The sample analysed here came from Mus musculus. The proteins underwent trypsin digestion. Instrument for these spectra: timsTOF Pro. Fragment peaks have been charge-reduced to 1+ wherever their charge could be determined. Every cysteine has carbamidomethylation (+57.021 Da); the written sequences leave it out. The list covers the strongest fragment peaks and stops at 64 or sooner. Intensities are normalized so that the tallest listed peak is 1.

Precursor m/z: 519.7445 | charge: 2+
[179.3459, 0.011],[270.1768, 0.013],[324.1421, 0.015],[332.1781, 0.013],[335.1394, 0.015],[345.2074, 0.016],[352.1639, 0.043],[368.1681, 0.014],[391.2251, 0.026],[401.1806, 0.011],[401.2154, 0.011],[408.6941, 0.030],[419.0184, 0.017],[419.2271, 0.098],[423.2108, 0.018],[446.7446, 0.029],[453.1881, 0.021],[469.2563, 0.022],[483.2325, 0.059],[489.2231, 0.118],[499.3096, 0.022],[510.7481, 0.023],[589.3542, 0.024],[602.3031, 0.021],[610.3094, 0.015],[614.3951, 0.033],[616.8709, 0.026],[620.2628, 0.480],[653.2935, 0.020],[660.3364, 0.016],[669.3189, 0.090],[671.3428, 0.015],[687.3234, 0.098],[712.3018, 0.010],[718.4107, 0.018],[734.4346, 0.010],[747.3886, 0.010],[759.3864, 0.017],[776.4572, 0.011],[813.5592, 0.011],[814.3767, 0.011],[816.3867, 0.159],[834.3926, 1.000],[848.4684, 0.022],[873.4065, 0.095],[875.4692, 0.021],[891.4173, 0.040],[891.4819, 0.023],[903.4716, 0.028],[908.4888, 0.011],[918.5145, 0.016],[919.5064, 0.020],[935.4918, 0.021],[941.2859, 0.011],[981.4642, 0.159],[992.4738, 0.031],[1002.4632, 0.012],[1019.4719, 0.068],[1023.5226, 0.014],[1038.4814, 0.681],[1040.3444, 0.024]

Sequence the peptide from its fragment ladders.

From precursor m/z 519.7445 and charge 2+, the neutral mass comes to 1037.474 Da.

y series read C-terminus first; origin at water plus a proton (19.018):
y2 352.1639: +333.1461 = a mass that would fit F + W
y3 489.2231: +137.0592 = H
y4 620.2628: +131.0397 = M
y? 834.3926: +214.1298 = a mass that would fit L/I + T
y? 981.4642: +147.0716 = F
Spacing between the final y ion and MH+: 57.02 = G

With a proton (1.007) as the starting point, the b ladder from the N-terminus reads:
b? 419.2271: +418.2198 = an unassigned stretch
b? 687.3234: +268.0963 = a mass that would fit H + M
b? 873.4065: +186.0831 = W
Step from the last b ion to MH+ less water: 147.06 = F

Together the steps give GF{214.1298}MHWF, with each open stretch written as its mass.

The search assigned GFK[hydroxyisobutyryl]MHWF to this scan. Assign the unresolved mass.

K[hydroxyisobutyryl] accounts for the 214.1298 gap (calc. 214.132).
Whole peptide: calculated 1037.479 Da, measured 1037.474.

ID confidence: 90%
Assignments: 324.1421 (int(HW)); 352.1639 (y2); 401.2154 (b3-H2O); 419.2271 (b3); 489.2231 (y3); 620.2628 (y4); 669.3189 (b5-H2O); 687.3234 (b5); 834.3926 (y5); 873.4065 (b6); 981.4642 (y6); 1038.4814 (precursor)